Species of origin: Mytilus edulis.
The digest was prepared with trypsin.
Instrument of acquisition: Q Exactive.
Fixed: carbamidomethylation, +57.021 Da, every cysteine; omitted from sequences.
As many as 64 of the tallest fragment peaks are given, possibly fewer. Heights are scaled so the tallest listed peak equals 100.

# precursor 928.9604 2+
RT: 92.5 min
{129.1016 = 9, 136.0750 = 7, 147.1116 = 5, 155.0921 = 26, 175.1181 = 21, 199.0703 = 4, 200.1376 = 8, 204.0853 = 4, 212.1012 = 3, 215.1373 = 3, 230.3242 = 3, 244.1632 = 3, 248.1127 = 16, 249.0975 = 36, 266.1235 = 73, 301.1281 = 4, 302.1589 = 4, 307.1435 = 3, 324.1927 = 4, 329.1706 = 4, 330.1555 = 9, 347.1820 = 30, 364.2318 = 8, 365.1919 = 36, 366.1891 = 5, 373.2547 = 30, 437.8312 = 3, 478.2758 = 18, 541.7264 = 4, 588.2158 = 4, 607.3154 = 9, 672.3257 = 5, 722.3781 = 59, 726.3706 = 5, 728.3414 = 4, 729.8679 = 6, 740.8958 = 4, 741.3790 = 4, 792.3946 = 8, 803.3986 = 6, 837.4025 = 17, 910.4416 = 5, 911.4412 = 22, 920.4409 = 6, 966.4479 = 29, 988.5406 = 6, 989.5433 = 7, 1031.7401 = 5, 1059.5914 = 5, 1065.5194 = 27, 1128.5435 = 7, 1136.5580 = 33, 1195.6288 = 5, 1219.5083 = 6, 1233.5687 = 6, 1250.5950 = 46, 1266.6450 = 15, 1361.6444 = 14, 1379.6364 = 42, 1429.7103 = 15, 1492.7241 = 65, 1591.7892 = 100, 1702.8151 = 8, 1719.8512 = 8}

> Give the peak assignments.
175.1181  y1
373.2547  y3
722.3781  y6
837.4025  y7
966.4479  y8
1065.5194  y9
1136.5580  y10
1250.5950  y11
1379.6364  y12
1492.7241  y13
1591.7892  y14
1719.8512  y15
266.1235  b2
365.1919  b3
478.2758  b4
607.3154  b5
792.3946  b7
1233.5687  y11-NH3
1702.8151  y15-NH3
248.1127  b2-H2O
249.0975  b2-NH3
347.1820  b3-H2O
920.4409  prec-NH3^2
136.0750  Imm-Y

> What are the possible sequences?
HQVLENAVEDYADVVR (0.99)

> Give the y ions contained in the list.
y1, y3, y6, y7, y8, y9, y10, y11, y12, y13, y14 and y15.